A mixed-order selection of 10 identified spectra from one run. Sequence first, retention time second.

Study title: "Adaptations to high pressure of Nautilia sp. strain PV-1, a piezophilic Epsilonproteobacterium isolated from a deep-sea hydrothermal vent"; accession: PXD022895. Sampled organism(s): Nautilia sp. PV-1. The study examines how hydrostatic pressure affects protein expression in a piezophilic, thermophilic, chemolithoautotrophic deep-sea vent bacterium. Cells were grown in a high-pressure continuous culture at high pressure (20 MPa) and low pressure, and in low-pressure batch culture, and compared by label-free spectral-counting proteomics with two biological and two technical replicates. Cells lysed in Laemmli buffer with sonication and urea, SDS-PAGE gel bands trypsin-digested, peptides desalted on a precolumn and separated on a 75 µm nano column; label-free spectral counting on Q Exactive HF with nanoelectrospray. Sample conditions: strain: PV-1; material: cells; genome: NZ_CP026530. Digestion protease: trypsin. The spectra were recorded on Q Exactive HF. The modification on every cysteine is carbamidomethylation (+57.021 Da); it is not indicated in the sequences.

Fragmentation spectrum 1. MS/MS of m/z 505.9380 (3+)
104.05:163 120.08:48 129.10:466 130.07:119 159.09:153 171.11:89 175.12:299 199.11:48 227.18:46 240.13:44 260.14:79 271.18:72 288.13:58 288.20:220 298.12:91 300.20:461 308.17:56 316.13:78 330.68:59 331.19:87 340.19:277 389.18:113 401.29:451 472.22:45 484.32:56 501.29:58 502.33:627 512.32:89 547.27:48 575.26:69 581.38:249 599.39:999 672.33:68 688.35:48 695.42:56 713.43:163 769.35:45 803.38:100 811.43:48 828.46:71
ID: MKEWLDNPTLLR, probability 98%
Marked peaks:
599.39: y5
502.33: y4
300.20: y5^2
401.29: y3
175.12: y1
581.38: y5-H2O
288.20: y2
713.43: y6
104.05: M immonium
159.09: W immonium
389.18: b3
803.38: b6
298.12: internal-EW-H2O
171.11: internal-PT-CO
260.14: b2
316.13: internal-EW
271.18: y2-NH3
828.46: y7
575.26: b4
288.13: b4^2
484.32: y4-H2O
695.42: y6-H2O
199.11: internal-PT
547.27: a4
811.43: y7-NH3
688.35: b5
227.18: internal-LL
RT: 116.5 min

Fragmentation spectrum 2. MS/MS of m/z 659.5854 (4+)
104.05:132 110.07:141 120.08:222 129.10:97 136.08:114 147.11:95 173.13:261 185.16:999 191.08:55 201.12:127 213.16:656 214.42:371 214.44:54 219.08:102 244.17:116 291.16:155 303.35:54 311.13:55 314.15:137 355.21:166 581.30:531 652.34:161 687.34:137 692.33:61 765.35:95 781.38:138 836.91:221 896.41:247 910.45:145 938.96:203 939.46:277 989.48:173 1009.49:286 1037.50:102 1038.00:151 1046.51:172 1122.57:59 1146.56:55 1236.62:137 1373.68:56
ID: IVMSLNTGFGEIHNILDEAPEHAK, probability 99%
Marked peaks:
185.16: a2
213.16: b2
581.30: y5
1009.49: y9
939.46: y17^2 13C
896.41: y8
120.08: F immonium
836.91: y15^2
938.96: y17^2
989.48: y18^2
1046.51: y19^2
355.21: y3
652.34: y6
291.16: y5^2
1038.00: y19-NH3^2
910.45: y16^2
110.07: H immonium
781.38: y7
1236.62: y11
687.34: y12^2
104.05: M immonium
201.12: y2-NH3
219.08: internal-MS
1037.50: y19-H2O^2
129.10: y1-H2O
147.11: y1
1122.57: y10
1373.68: y12
1146.56: y21^2
191.08: internal-MS-CO
RT: 137.1 min

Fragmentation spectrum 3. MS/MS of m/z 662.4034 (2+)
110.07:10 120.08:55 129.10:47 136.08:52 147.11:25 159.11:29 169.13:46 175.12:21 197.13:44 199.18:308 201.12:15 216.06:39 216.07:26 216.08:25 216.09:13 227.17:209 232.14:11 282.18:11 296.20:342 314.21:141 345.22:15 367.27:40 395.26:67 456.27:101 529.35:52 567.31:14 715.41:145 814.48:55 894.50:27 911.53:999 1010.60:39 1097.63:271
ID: LISVPVGEALIGR, probability 99%
Marked peaks:
911.53: y9
296.20: b3-H2O
199.18: a2
1097.63: y11
227.17: b2
715.41: y7
314.21: b3
456.27: y9^2
395.26: b4-H2O
814.48: y8
529.35: y5
169.13: internal-VP-CO
197.13: internal-VP
1010.60: y10
894.50: y9-NH3
175.12: y1
201.12: internal-IS
345.22: y3
567.31: internal-PVGEAL
232.14: y2
RT: 132.2 min

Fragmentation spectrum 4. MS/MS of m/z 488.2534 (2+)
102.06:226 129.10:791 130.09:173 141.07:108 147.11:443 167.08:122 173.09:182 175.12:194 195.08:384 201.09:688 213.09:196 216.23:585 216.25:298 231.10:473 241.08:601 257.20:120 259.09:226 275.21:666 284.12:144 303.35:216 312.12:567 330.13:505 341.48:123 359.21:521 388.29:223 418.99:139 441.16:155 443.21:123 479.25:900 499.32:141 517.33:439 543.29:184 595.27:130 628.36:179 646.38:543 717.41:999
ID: EEAEEIKK, probability 99%
Marked peaks:
717.41: y6
479.25: precursor-H2O^2
129.10: y1-H2O
201.09: internal-EA
275.21: y2
241.08: b2-H2O
312.12: b3-H2O
646.38: y5
359.21: y6^2
330.13: b3
231.10: a2
147.11: y1
517.33: y4
102.06: a1
259.09: b2
388.29: y3
173.09: internal-EA-CO
628.36: y5-H2O
130.09: y1-NH3
441.16: b4-H2O
499.32: y4-H2O
443.21: internal-AEEI
257.20: y2-H2O
RT: 22.2 min

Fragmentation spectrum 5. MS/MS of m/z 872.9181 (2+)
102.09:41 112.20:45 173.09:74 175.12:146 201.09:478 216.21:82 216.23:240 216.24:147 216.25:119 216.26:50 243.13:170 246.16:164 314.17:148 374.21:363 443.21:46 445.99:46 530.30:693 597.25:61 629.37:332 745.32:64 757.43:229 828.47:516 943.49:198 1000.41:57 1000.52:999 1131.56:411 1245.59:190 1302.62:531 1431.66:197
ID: AEIEGNMGDAQVGVQAR, probability 99%
Marked peaks:
1000.52: y10
530.30: y5
1302.62: y13
828.47: y8
201.09: b2
1131.56: y11
374.21: y3
629.37: y6
757.43: y7
943.49: y9
1431.66: y14
1245.59: y12
243.13: internal-EI
246.16: y2
314.17: b3
175.12: y1
173.09: a2
745.32: b7
597.25: b6-NH3
443.21: b4
RT: 66.2 min

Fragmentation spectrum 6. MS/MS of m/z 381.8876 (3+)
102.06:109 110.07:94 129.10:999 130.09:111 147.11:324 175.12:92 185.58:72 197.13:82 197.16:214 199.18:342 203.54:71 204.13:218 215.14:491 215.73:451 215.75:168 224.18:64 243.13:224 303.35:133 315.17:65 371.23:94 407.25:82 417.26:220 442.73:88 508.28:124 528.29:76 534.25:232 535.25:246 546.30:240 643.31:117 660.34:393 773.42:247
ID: KIEINENRK, probability 99%
Marked peaks:
129.10: y1-H2O
660.34: y5
147.11: y1
773.42: y6
546.30: y4
417.26: y3
508.28: y8^2
643.31: y5-NH3
130.09: y1-NH3
102.06: E immonium
371.23: b3
442.73: y7-H2O^2
528.29: y4-H2O
224.18: b2-H2O
RT: 27.4 min

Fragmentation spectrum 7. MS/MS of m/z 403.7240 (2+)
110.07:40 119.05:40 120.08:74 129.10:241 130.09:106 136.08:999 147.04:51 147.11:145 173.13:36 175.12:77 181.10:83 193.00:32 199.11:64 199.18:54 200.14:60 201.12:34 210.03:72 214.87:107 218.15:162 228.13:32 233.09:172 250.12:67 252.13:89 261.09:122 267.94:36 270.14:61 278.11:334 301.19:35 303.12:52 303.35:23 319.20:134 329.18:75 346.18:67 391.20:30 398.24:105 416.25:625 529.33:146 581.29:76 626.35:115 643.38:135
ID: YNIPTAK, probability 99%
Marked peaks:
136.08: Y immonium
416.25: y4
278.11: b2
129.10: y1-H2O
218.15: y2
529.33: y5
147.11: y1
643.38: y6
319.20: y3
261.09: b2-NH3
626.35: y6-NH3
130.09: y1-NH3
398.24: y4-H2O
252.13: internal-PTA-H2O
181.10: internal-PT-H2O
250.12: a2
199.11: internal-PT
270.14: internal-PTA
200.14: y2-H2O
301.19: y3-H2O
201.12: y2-NH3
228.13: internal-NI
391.20: b3
RT: 50.2 min

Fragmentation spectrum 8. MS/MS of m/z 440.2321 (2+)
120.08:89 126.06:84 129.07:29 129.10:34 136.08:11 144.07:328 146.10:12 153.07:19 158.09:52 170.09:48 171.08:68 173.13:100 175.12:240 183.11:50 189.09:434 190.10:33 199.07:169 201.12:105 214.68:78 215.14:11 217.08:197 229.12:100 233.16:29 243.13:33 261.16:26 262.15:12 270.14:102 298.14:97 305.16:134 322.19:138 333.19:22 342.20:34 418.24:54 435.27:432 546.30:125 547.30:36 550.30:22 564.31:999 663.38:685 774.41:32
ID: DTVELFR, probability 99%
Marked peaks:
564.31: y4
663.38: y5
189.09: a2
435.27: y3
175.12: y1
217.08: b2
199.07: b2-H2O
322.19: y2
305.16: y2-NH3
546.30: y4-H2O
201.12: internal-TV
173.13: internal-TV-CO
229.12: internal-VE
298.14: b3-H2O
120.08: F immonium
418.24: y3-NH3
158.09: y1-NH3
183.11: internal-TV-H2O
342.20: internal-VEL
243.13: internal-EL
233.16: internal-LF-CO
261.16: internal-LF
215.14: internal-EL-CO
RT: 86.2 min

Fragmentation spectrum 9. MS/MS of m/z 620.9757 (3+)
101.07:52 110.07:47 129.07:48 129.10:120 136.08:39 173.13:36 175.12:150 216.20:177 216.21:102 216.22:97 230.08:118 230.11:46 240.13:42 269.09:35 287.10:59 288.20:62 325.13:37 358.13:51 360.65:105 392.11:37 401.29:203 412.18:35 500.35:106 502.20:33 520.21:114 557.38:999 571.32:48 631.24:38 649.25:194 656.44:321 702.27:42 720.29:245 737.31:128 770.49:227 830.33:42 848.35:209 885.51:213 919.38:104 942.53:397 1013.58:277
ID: KEM[Oxidation]DEAQAGDNVGVLLR, probability 99%
Marked peaks:
557.38: y5
942.53: y9
656.44: y6
1013.58: y10
720.29: b6
770.49: y7
885.51: y8
848.35: b7
401.29: y3
649.25: b5
175.12: y1
230.08: internal-DN
520.21: b4
500.35: y4
360.65: b6^2
919.38: b8
288.20: y2
287.10: internal-GDN
101.07: Q immonium
358.13: internal-AGDN
129.07: internal-AG
571.32: y11^2
240.13: b2-H2O
702.27: b6-H2O
830.33: b7-H2O
631.24: b5-H2O
325.13: b5^2
392.11: internal-EM[Oxidation]D
502.20: b4-H2O
RT: 77.0 min

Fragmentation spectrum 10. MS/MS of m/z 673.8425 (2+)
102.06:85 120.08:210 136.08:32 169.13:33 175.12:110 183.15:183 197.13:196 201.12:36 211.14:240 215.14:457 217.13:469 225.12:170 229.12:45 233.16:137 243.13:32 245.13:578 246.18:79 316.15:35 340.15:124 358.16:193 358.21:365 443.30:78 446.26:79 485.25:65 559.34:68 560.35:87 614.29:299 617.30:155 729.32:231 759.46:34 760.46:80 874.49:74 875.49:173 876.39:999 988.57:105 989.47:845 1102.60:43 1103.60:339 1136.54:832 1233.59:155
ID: LPFIFDEFYR, probability 99%
Marked peaks:
876.39: y6
989.47: y7
1136.54: y8
245.13: internal-PF
217.13: internal-PF-CO
358.21: b3
614.29: y4
211.14: b2
729.32: y5
120.08: F immonium
183.15: a2
1233.59: y9
617.30: y9^2
175.12: y1
102.06: E immonium
485.25: y3
136.08: Y immonium
RT: 148.3 min